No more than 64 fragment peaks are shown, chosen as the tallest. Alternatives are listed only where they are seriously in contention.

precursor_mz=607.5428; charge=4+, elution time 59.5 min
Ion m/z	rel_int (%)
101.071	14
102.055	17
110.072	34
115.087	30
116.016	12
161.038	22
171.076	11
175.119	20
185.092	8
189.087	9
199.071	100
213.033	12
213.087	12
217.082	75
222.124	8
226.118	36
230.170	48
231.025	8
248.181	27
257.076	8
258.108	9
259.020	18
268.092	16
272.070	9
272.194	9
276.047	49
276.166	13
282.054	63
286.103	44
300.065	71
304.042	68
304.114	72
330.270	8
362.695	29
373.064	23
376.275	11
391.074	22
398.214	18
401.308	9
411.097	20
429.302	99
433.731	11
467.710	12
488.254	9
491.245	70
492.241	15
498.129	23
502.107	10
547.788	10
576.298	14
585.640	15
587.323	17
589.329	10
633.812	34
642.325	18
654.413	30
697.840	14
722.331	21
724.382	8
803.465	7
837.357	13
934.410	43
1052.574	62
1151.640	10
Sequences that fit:
  (tmt)-EEVHAADLGDQVPDTESETR [99%]
PTMs: a TMT 6/10/11-plex tag on the N-terminus | Theoretical neutral mass: 2426.1400 Da | Mass error: +0.8 ppm | Share of listed intensity explained: 30% | Bond coverage: 16 of 19 | Protein: Complement C3 (C3, A0A8C0NYP3)
Fragment assignments: 491.245 [b7^2+]; 230.170 [whole tag]; 934.410 [y8]; 110.072 [H immonium]; 633.812 [b10^2+]; 362.695 [b4^2+]; 722.331 [y6]; 175.119 [y1]; 398.214 [b5^2+]; 102.055 [E immonium]; 587.323 [b3]; 492.241 [y4]; 697.840 [b11^2+]; 101.071 [Q immonium]; 576.298 [b9^2+]; 837.357 [y7]; 276.166 [y2]; 467.710 [y8^2+]; 433.731 [b6^2+]; 547.788 [b8^2+]; 258.108 [AAD internal]; 488.254 [b2]; 724.382 [b4]

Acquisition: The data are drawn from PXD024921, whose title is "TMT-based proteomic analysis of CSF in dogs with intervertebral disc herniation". Organism of origin: Canis lupus familiaris. The sample: material: cerebrospinal fluid; multiplexed groups: intervertebral disc herniation and healthy control, with pooled internal standard. The peptides come from proteins digested with trypsin. MS used: Q Exactive Plus.